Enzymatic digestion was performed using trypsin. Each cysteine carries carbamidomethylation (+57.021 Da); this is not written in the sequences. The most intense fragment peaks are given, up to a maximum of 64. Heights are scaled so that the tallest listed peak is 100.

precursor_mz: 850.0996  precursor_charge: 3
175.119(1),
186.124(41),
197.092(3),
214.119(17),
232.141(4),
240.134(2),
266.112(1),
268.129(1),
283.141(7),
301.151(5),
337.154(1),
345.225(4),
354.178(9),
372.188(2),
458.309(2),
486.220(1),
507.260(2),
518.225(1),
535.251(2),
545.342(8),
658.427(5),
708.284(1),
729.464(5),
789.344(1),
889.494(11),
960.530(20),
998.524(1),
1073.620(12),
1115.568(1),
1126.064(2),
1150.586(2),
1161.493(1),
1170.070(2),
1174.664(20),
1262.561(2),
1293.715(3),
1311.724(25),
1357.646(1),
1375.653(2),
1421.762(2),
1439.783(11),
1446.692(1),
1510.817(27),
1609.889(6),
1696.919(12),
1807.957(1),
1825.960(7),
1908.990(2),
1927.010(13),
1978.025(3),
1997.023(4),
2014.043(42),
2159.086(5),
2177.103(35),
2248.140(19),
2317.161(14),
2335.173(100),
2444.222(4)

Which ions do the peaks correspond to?
175.119 y1+; 232.141 y2+; 345.225 y3+; 458.309 y4+; 545.342 y5+; 658.427 y6+; 729.464 y7+; 889.494 y8+; 960.530 y9+; 1073.620 y10+; 1174.664 y11+; 1311.724 y12+; 1439.783 y13+; 1510.817 y14+; 1609.889 y15+; 1696.919 y16+; 1825.960 y17+; 1927.010 y18+; 2014.043 y19+; 2177.103 y20+; 2248.140 y21+; 2335.173 y22+; 214.119 b2+; 301.151 b3+; 372.188 b4+; 535.251 b5+; 2317.161 b22+; 1293.715 y12-H2O+; 1421.762 y13-H2O+; 1807.957 y17-H2O+; 1908.990 y18-H2O+; 1997.023 y19-NH3+; 998.524 y19-H2O++; 2159.086 y20-H2O+; 1115.568 y21-H2O++; 197.092 b2-NH3+; 283.141 b3-H2O+; 354.178 b4-H2O+; 518.225 b5-NH3+; 186.124 a2+; 507.260 a5+

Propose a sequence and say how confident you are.
  NVSAYSTESVAQHTLACALSLLGR	very strong